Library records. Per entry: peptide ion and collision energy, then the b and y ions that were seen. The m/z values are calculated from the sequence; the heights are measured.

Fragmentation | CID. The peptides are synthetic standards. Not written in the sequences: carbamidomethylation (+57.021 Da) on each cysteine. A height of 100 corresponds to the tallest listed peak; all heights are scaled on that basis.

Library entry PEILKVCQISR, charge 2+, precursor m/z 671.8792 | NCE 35
227.10: 25 [b2]; 262.15: 5 [y2]; 291.19: 1 [b5^2]; 332.17: 1 [y5^2]; 340.19: 41 [b3];
375.24: 4 [y3]; 445.75: 12 [y7^2]; 453.27: 26 [b4]; 502.29: 8 [y8^2]; 503.29: 9 [y4];
541.31: 2 [b9^2]; 558.83: 52 [y9^2]; 581.37: 16 [b5]; 623.35: 11 [y10^2]; 663.32: 89 [y5];
680.43: 9 [b6]; 762.39: 100 [y6]; 840.46: 4 [b7]; 890.49: 77 [y7]; 968.52: 3 [b8];
1003.57: 42 [y8]; 1081.61: 8 [b9]; 1116.66: 13 [y9]; 1168.64: 6 [b10]; 1245.70: 1 [y10]

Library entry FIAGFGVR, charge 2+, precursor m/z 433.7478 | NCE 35
175.12: 1 [y1]; 239.64: 1 [y4^2]; 261.16: 36 [b2]; 268.15: 1 [y5^2]; 274.19: 1 [y2];
303.67: 1 [y6^2]; 331.21: 6 [y3]; 332.20: 8 [b3]; 360.21: 1 [y7^2]; 389.22: 1 [b4];
478.28: 3 [y4]; 535.30: 13 [y5]; 536.29: 7 [b5]; 593.31: 1 [b6]; 606.34: 100 [y6];
692.38: 1 [b7]; 719.42: 1 [y7]

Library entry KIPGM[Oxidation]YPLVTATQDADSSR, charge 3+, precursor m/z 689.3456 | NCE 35
242.19: 8 [b2]; 262.15: 6 [y2]; 268.13: 1 [y5^2]; 272.15: 1 [b5^2]; 339.24: 1 [b3];
349.18: 20 [y3]; 353.68: 1 [b6^2]; 389.67: 10 [y7^2]; 396.26: 3 [b4]; 402.21: 5 [b7^2];
440.19: 21 [y8^2]; 458.75: 6 [b8^2]; 464.21: 29 [y4]; 475.71: 16 [y9^2]; 508.29: 35 [b9^2];
526.24: 34 [y10^2]; 535.25: 41 [y5]; 543.30: 5 [b5]; 558.81: 43 [b10^2]; 575.77: 10 [y11^2];
594.33: 88 [b11^2]; 632.31: 8 [y12^2]; 644.85: 100 [b12^2]; 650.27: 95 [y6]; 680.84: 25 [y13^2];
706.36: 7 [b6]; 708.88: 51 [b13^2]; 762.37: 10 [y14^2]; 766.39: 54 [b14^2]; 778.33: 63 [y7];
801.91: 50 [b15^2]; 803.41: 13 [b7]; 864.40: 1 [y16^2]; 879.38: 89 [y8]; 902.94: 22 [b17^2];
916.50: 17 [b8]; 946.46: 16 [b18^2]; 950.42: 17 [y9]; 969.47: 4 [y18^2]; 1015.56: 47 [b9];
1051.47: 29 [y10]; 1116.61: 18 [b10]; 1150.53: 3 [y11]; 1187.65: 9 [b11]; 1263.62: 1 [y12];
1288.70: 3 [b12]; 1360.67: 1 [y13]

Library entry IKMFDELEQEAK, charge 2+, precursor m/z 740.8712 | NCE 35
218.15: 3 [y2]; 242.19: 10 [b2]; 347.19: 2 [y3]; 359.19: 2 [y6^2]; 373.23: 11 [b3];
439.23: 1 [b7^2]; 475.25: 8 [y4]; 481.23: 1 [y8^2]; 520.30: 4 [b4]; 604.29: 13 [y5];
620.28: 1 [y10^2]; 632.30: 1 [b10^2]; 635.32: 33 [b5]; 667.82: 1 [b11^2]; 684.33: 47 [y11^2];
717.38: 14 [y6]; 764.36: 4 [b6]; 846.42: 47 [y7]; 877.45: 7 [b7]; 961.45: 29 [y8];
1006.49: 10 [b8]; 1108.52: 43 [y9]; 1134.55: 4 [b9]; 1239.56: 100 [y10]; 1263.59: 15 [b10];
1334.63: 9 [b11]; 1367.65: 1 [y11]